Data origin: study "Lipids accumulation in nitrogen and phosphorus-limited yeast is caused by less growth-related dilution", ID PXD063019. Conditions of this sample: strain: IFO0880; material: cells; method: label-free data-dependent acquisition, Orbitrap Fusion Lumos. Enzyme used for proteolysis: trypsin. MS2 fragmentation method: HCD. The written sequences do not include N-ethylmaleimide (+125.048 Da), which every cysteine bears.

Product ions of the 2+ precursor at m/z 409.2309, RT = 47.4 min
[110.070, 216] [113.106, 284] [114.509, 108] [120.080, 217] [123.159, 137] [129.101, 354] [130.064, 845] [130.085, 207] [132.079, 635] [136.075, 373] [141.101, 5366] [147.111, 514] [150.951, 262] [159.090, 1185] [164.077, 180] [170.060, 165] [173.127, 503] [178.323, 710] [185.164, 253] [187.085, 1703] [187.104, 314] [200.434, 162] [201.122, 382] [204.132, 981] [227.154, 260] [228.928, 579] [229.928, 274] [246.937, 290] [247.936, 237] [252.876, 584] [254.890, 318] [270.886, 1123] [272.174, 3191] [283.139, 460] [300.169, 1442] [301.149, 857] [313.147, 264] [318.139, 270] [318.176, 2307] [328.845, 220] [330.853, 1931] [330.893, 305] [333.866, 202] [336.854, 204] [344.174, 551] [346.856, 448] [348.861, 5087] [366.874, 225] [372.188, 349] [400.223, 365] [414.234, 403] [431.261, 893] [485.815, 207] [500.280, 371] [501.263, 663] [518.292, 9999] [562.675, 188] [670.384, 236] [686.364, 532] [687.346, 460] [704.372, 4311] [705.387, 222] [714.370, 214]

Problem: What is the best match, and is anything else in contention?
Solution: LWSLNGK
How sure: secure
Also possible: none

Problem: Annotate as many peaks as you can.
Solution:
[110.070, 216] [n/a] [113.106, 284] [n/a] [114.509, 108] [n/a] [120.080, 217] [n/a] [123.159, 137] [n/a] [129.101, 354] [y1-H2O] [130.064, 845] [n/a] [130.085, 207] [y1-NH3] [132.079, 635] [n/a] [136.075, 373] [n/a] [141.101, 5366] [n/a] [147.111, 514] [y1] [150.951, 262] [n/a] [159.090, 1185] [immonium W] [164.077, 180] [n/a] [170.060, 165] [n/a] [173.127, 503] [SL-CO internal] [178.323, 710] [n/a] [185.164, 253] [n/a] [187.085, 1703] [n/a] [187.104, 314] [y2-NH3] [200.434, 162] [n/a] [201.122, 382] [SL internal] [204.132, 981] [y2] [227.154, 260] [n/a] [228.928, 579] [n/a] [229.928, 274] [n/a] [246.937, 290] [n/a] [247.936, 237] [n/a] [252.876, 584] [n/a] [254.890, 318] [n/a] [270.886, 1123] [n/a] [272.174, 3191] [a2] [283.139, 460] [n/a] [300.169, 1442] [b2] [301.149, 857] [y3-NH3] [313.147, 264] [n/a] [318.139, 270] [n/a] [318.176, 2307] [y3] [328.845, 220] [n/a] [330.853, 1931] [n/a] [330.893, 305] [n/a] [333.866, 202] [n/a] [336.854, 204] [n/a] [344.174, 551] [y6-NH3++] [346.856, 448] [n/a] [348.861, 5087] [n/a] [366.874, 225] [n/a] [372.188, 349] [SLNG internal] [400.223, 365] [prec-H2O++] [414.234, 403] [y4-NH3] [431.261, 893] [y4] [485.815, 207] [n/a] [500.280, 371] [b4] [501.263, 663] [y5-NH3] [518.292, 9999] [y5] [562.675, 188] [n/a] [670.384, 236] [n/a] [686.364, 532] [y6-H2O] [687.346, 460] [y6-NH3] [704.372, 4311] [y6] [705.387, 222] [n/a] [714.370, 214] [n/a]